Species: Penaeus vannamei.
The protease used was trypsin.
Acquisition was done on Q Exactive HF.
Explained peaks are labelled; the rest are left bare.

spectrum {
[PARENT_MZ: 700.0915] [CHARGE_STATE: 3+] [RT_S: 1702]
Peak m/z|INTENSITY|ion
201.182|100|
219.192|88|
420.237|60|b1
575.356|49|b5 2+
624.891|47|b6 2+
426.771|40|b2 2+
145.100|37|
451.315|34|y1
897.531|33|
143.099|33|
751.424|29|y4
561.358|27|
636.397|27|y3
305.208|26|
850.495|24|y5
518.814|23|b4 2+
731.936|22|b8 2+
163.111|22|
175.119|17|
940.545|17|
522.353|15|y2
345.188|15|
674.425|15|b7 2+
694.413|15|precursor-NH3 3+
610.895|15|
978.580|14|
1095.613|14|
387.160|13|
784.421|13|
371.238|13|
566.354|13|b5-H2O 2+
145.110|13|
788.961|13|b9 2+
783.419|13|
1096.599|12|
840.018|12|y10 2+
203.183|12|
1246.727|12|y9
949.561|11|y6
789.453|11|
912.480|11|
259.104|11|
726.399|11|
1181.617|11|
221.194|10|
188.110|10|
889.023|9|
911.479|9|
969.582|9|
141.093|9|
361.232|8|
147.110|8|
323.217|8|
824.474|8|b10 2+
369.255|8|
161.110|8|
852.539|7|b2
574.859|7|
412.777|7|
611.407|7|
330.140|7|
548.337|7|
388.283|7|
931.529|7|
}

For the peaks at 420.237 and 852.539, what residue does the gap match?
Measured gap 432.302 versus residue mass 432.300: a match to lysine (K) with an iTRAQ 8-plex tag.

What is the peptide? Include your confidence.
{"(+304.21)-DK(+304.21)PSLVVDNAK(+304.21)": "99%"}

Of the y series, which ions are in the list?
y1, y2, y3, y4, y5, y6, y9 and y10.

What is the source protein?
Adenylyl cyclase-associated protein (C7M84_004819, A0A3R7PMB6), residues 402 to 412.